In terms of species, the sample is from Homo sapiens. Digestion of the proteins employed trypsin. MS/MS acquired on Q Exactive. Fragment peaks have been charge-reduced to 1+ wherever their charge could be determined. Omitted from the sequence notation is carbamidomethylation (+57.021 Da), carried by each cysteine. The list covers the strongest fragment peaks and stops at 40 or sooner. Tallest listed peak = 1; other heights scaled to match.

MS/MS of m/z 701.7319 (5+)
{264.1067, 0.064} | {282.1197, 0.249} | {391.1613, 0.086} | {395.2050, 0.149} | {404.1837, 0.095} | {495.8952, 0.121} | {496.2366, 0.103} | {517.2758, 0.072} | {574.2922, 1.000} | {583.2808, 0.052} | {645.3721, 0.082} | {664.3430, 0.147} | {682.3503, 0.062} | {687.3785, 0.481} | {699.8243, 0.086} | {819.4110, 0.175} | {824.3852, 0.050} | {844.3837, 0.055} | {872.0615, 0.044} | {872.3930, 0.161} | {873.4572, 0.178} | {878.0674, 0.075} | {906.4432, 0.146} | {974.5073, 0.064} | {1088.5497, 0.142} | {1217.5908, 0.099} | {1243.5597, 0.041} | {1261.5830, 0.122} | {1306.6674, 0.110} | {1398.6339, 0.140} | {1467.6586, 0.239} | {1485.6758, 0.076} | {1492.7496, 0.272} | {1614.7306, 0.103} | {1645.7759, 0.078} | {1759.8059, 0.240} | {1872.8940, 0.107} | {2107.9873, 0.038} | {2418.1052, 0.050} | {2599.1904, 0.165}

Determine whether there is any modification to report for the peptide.
No modifications to list.

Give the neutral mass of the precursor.
Neutral mass: 3503.623 Da; formula: (m/z − 1.00728) × 5.

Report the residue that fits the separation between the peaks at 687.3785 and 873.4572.
The interval measures 186.0787 and matches tryptophan (W), residue mass 186.0793.

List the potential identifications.
SGHLTSVHSPEEHSFINSFGHENTWIGLNDR [very high]

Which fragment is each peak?
264.1067: b3-H2O, 282.1197: b3, 395.2050: b4, 404.1837: y3, 495.8952: b14+++, 517.2758: y4, 574.2922: y5, 583.2808: b6, 664.3430: b7-H2O, 682.3503: b7, 687.3785: y6, 699.8243: b13++, 819.4110: b8, 844.3837: b23+++, 873.4572: y7, 878.0674: b24+++, 906.4432: b9, 974.5073: y8, 1088.5497: y9, 1217.5908: y10, 1243.5597: b12-H2O, 1261.5830: b12, 1398.6339: b13, 1467.6586: b14-H2O, 1485.6758: b14, 1614.7306: b15-H2O, 1645.7759: y14, 1759.8059: y15, 1872.8940: y16, 2599.1904: y22

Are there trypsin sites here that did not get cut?
Missed cleavages: none.

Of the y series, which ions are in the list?
y3, y4, y5, y6, y7, y8, y9, y10, y14, y15, y16 and y22.

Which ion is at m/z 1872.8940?
Ion y16 is the peak at m/z 1872.8940: the last 16 residues (INSFGHENTWIGLNDR), charge 1+.

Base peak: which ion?
The peak at m/z 574.2922 is the ion y5, which here means the last 5 residues (GLNDR), charge 1+.